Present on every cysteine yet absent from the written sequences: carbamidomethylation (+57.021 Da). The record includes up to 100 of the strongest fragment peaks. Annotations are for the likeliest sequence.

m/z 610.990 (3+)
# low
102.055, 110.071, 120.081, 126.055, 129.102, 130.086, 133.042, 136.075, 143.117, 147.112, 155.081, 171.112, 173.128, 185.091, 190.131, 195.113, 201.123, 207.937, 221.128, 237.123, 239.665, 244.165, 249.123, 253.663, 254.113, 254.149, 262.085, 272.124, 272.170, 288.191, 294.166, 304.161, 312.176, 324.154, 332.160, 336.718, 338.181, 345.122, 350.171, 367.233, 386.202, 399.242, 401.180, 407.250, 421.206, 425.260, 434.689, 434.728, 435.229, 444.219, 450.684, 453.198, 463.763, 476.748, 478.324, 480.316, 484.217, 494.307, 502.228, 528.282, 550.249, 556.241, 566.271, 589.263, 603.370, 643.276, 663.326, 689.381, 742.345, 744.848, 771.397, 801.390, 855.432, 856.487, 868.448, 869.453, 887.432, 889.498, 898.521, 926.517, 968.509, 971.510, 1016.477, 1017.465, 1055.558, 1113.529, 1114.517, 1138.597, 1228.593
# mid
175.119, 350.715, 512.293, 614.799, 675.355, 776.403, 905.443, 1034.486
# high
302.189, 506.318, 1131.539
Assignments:
  102.06 E immonium
  110.07 H immonium
  136.08 Y immonium
  173.13 internal SL-CO
  175.12 y1+
  195.11 internal PP
  201.12 internal SL
  253.66 b4++
  294.17 b2+
  302.19 b5++
  312.18 y2+
  324.15 internal PPE
  338.18 y5++
  350.72 b6++
  399.24 b7++
  407.25 b3+
  421.21 internal PPPE
  425.26 y3+
  444.22 y7-H2O++
  453.20 internal PPEE
  463.76 b8++
  478.32 a4+
  506.32 b4+
  512.29 y4+
  528.28 b9++
  550.25 internal PPPEE
  566.27 y9++
  603.37 b5+
  614.80 y10++
  663.33 y11++
  675.36 y5+
  776.40 y6+
  887.43 y7-H2O+
  898.52 a8+
  905.44 y7+
  926.52 b8+
  1016.48 y8-H2O+
  1017.47 y8-NH3+
  1034.49 y8+
  1055.56 b9+
  1113.53 y9-H2O+
  1114.52 y9-NH3+
  1131.54 y9+
  1138.60 b10-H2O+
  1228.59 y10+
Proposed sequence: HRLVPPPEETYSLHR
Assignment confidence: 0.99
Competing matches: none in contention
Monoisotopic mass: 1829.9537 Da
Organism: Homo sapiens
Observed mass: 1829.948 Da
Stretches of unproven order: H1-R2

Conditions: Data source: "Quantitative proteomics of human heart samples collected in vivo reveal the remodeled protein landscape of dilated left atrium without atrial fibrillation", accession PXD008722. Biological source: Homo sapiens. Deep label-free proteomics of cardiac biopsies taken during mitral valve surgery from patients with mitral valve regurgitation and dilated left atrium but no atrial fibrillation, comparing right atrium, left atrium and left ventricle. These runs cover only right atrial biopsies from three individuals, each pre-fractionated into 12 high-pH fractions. Recorded for this sample: material: right atrium biopsy; clinical group: mitral valve regurgitation; fraction: 2. Proteins were proteolysed with trypsin. How were the spectra acquired? On Q Exactive, using HCD.